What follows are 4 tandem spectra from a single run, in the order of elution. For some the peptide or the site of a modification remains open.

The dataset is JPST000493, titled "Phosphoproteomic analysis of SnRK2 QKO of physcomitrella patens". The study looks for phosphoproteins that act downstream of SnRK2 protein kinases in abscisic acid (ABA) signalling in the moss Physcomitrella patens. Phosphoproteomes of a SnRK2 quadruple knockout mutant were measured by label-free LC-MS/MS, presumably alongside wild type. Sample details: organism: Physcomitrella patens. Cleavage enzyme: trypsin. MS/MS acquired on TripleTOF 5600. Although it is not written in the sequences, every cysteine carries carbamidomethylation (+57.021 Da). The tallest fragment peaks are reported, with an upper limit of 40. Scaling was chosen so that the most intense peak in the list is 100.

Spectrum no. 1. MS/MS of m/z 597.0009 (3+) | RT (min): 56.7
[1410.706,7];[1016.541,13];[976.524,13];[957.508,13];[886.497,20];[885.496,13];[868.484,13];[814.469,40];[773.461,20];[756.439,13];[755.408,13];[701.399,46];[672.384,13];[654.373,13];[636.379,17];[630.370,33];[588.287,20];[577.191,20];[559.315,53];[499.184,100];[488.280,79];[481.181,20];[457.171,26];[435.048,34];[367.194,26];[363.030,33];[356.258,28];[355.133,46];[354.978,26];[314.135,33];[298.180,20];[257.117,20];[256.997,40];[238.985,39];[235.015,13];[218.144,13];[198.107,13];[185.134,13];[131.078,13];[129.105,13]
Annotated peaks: 298.180: b3-H2O, 488.280: b5, 559.315: b6, 654.373: b7-H2O, 672.384: b7, 701.399: y9, 814.469: y10, 868.484: y11-NH3, 957.508: b10-H2O, 1016.541: y12
Candidate: TTLTAALTMALAAAGGGVAK
Confidence: fairly confident
PTMs: none; Mass error: -0.4 ppm

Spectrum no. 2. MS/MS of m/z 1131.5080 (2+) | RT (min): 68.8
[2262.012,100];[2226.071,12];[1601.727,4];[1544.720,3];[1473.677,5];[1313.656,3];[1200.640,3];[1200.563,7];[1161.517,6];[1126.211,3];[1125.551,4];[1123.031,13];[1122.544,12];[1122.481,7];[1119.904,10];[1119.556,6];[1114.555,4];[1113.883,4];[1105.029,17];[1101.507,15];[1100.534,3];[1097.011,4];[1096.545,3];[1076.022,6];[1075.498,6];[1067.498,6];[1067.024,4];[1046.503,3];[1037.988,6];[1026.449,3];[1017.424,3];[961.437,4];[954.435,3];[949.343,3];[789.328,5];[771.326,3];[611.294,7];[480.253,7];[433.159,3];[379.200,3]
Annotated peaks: 480.253: y4, 611.294: y5, 771.326: b8-H2O, 789.328: b8, 949.343: b9, 954.435: y8, 1101.507: y9, 1122.481: precursor-H2O++, 1161.517: b11, 1200.563: y10, 1313.656: y11, 1473.677: y12, 1544.720: y13, 1601.727: y14
Candidate: DLTSEDGACLVFDEVMTGFR
Confidence: fairly confident
PTMs: only the fixed ones; Mass error: +1.5 ppm

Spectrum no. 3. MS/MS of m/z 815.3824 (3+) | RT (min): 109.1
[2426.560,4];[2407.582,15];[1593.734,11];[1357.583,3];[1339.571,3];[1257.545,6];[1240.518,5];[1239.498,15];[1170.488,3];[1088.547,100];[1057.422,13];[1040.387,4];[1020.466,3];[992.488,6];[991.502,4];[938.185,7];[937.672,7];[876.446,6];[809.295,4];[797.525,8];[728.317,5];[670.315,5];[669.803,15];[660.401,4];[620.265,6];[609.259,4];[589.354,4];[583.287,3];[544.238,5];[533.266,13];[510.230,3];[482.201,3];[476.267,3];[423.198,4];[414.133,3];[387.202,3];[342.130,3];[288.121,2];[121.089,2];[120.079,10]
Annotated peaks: 120.079: imm(F), 288.121: TGE internal, 342.130: PDE internal, 423.198: b4, 476.267: y4, 589.354: y5, 609.259: b6, 660.401: y6, 991.502: y9, 1057.422: b10, 1088.547: y10, 1170.488: b11, 1239.498: b12-H2O, 1257.545: b12
Candidate: TGYTGEDGFEISVPDESALDLTK
Confidence: fairly confident
PTMs: none; Mass error: -1.0 ppm

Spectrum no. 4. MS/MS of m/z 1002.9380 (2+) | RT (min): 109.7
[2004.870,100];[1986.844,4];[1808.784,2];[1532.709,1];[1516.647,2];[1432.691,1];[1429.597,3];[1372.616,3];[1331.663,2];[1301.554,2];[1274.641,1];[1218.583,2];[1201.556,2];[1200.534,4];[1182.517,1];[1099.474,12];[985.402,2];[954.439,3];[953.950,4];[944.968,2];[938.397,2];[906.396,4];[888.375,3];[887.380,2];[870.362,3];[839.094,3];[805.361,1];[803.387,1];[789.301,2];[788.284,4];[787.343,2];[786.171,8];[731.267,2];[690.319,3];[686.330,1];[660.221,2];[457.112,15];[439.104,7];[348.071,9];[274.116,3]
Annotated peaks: 690.319: y8-H3PO4, 731.267: y7, 787.343: b8-H2O, 788.284: y8, 803.387: y9-H3PO4, 805.361: b8, 888.375: b9-H2O, 906.396: b9, 953.950: precursor-H3PO4++, 985.402: y10-NH3, 1099.474: y11, 1182.517: y12-H2O, 1200.534: y12, 1274.641: y14-H3PO4, 1301.554: y13, 1331.663: y15-H3PO4, 1372.616: y14, 1432.691: b15, 1516.647: y16, 1532.709: y17-H3PO4, 2004.870: precursor
Candidate: LCTNSGATTPTLGASSSS(+79.97)GR
Confidence: doubtful
Lower-ranked matches: LCTNSGATTPTLGASSS(+79.97)SGR (doubtful); LCTNSGATTPTLGASS(+79.97)SSGR (doubtful); LCTNSGATTPTLGAS(+79.97)SSSGR (doubtful)
The doubt is over which residue is modified.